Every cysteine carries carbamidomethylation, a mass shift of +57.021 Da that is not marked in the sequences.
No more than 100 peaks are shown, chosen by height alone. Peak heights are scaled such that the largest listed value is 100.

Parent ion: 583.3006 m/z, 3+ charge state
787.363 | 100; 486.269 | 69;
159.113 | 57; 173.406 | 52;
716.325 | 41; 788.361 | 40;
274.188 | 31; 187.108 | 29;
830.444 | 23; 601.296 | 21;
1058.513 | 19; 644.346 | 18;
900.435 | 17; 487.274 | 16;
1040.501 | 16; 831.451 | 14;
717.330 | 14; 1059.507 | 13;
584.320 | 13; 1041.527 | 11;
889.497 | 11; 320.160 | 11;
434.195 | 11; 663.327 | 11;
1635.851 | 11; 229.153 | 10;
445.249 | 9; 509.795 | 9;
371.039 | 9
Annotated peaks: 274.188 y2; 486.269 y4; 601.296 y5; 716.325 y6; 787.363 y7; 900.435 y8; 1058.513 y10; 187.108 b2; 1040.501 y10-H2O; 830.444 b9-H2O; 159.113 a2; 320.160 AFT internal; 487.274 y4 iso1; 717.330 y6 iso1; 788.361 y7 iso1; 831.451 b9-H2O iso1
Shortlist:
1. SVAFTALGTIADDPDVR - 0.99
Modifications: none
Molecular formula: C76H122N20O27
Monoisotopic mass: 1746.8788 Da
Precursor mass error: +0.7 ppm
Share of listed intensity explained: 73%
Organism: Ferrimicrobium acidiphilum
Observed mass: 1746.880 Da
Residues whose order the peaks leave open: S1-V2, A3-L7, G8-T9, P14-D15, V16-R17

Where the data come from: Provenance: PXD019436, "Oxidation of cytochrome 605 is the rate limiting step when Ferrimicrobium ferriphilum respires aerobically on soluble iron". The sample comes from Ferrimicrobium acidiphilum DSM 19497. The study asks which respiratory proteins let the acidophilic actinobacterium Ferrimicrobium acidiphilum oxidise extracellular ferrous iron, combining in situ absorbance kinetics on intact cells with genomic and proteomic analysis. For the proteome, a single cell pellet was digested and fractionated offline into 12 fractions, each analysed by LC-MS/MS. Recorded for this sample: strain: DSM 19497; material: cells. Digestion of the proteins employed trypsin. Instrument: Orbitrap Fusion, HCD.